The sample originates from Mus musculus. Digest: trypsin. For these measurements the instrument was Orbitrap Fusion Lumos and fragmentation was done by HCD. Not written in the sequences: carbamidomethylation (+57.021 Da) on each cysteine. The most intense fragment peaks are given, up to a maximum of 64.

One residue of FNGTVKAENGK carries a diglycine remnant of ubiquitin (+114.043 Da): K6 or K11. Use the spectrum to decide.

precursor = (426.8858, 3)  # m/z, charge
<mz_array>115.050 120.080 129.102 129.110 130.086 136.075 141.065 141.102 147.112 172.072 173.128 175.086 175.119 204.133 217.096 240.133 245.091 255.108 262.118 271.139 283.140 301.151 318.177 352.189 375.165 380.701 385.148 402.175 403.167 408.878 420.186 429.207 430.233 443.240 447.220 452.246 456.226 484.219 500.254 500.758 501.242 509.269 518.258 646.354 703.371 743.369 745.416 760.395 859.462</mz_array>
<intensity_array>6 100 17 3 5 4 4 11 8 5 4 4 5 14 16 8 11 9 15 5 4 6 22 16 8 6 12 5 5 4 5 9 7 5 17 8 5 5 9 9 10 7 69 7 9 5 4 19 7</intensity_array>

It sits on K6: FNGTVK[+114.0429]AENGK. K6 fits y2 at 204.133, y4 at 447.220 and y5 at 518.258; the alternative, K11, fails to.

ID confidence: 99%
Annotated peaks:
ion	m/z
y1	147.11
y2	204.13
y3	318.18
y4	447.22
y5	518.26
y6	760.40
y6++	380.70
y7	859.46
y7++	430.23
y9++	509.27
b2	262.12
b4	420.19
y1-H2O	129.10
y1-NH3	130.09
y3-NH3	301.15
y4-H2O	429.21
y9-NH3++	500.76
b2-NH3	245.09
b4-H2O	402.18
b5-H2O	501.24
internal NG	172.07
immonium F	120.08